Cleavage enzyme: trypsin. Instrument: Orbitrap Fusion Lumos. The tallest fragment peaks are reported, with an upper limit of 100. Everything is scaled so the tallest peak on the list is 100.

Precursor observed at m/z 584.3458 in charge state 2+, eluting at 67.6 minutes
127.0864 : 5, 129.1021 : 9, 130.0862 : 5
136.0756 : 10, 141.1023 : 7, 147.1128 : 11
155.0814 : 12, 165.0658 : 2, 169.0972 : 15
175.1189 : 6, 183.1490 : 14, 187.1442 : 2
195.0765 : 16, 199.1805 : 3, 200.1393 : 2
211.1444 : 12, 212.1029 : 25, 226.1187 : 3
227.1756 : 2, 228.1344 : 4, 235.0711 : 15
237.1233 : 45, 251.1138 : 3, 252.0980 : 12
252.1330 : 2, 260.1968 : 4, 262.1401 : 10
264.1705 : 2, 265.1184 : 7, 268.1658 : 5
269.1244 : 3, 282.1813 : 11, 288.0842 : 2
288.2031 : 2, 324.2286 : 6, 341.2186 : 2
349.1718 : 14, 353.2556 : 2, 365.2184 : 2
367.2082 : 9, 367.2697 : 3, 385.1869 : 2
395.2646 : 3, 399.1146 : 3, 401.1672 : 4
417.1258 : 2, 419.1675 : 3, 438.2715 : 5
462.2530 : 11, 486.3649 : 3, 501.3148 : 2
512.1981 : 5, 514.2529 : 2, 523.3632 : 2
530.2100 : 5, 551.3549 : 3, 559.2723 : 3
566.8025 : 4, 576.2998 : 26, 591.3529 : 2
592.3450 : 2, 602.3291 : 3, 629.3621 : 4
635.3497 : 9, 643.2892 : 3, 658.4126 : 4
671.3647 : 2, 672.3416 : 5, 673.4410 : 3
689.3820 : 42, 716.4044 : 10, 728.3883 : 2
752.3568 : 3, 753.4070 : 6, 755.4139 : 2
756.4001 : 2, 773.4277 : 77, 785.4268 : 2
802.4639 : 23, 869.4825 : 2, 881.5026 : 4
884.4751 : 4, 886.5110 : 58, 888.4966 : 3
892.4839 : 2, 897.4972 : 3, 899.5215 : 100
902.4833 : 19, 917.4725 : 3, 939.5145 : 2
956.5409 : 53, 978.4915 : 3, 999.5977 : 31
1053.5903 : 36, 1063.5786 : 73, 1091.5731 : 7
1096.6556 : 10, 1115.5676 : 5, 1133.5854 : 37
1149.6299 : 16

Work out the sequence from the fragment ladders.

At charge 2+, a precursor m/z of 584.3458 gives a neutral mass of 1166.677 Da.

y-ion series, C-terminus onward, starting at 19.018 (water plus a proton):
y1 175.1189: +156.1011 = R
y2 288.2031: +113.0842 = L/I
y4 501.3148: +213.1117 = tentatively G + R, or N + V, order unknown
y6 716.4044: +215.0896 = tentatively N + T, or Q + S, order unknown
y7 773.4277: +57.0233 = G
y8 886.5110: +113.0833 = L/I
y9 999.5977: +113.0867 = L/I
y10 1096.6556: +97.0579 = P
Whole peptide (MH+) minus the last y ion: 71.03 = A

b fragments, read from the N-terminus, starting with one proton (1.007):
b2 169.0972: +168.0899 = tentatively A + P, order unknown
b3 282.1813: +113.0841 = L/I
b4 395.2646: +113.0833 = L/I

What the steps support is APLLG<gap 215.0896><gap 213.1117>LR; they leave the rest open. Read L as L or I.

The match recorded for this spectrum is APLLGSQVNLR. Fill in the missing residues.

215.0896 = SQ (calculated 215.091)
213.1117 = VN (calculated 213.111)
Calculated mass 1166.677 Da; observed 1166.677 Da.

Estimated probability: 99%
Peak identities: 175.1189 = y1 | 288.2031 = y2 | 501.3148 = y4 | 716.4044 = y6 | 773.4277 = y7 | 886.5110 = y8 | 999.5977 = y9 | 1096.6556 = y10 | 169.0972 = b2 | 282.1813 = b3 | 395.2646 = b4 | 755.4139 = y7-H2O | 756.4001 = y7-NH3 | 869.4825 = y8-NH3 | 264.1705 = b3-H2O | 141.1023 = a2 | 367.2697 = a4 | 324.2286 = int. PLL
Further peaks fit a co-eluting peptide: NPGPLLNLSDK, 2+, precursor 584.32. Ions: 147.1128 = y1 | 212.1029 = b2 | 262.1401 = y2 | 269.1244 = b3 | 349.1718 = y3 | 462.2530 = y4 | 576.2998 = y5 | 592.3450 = b6 | 689.3820 = y6 | 802.4639 = y7 | 899.5215 = y8 | 956.5409 = y9 | 1053.5903 = y10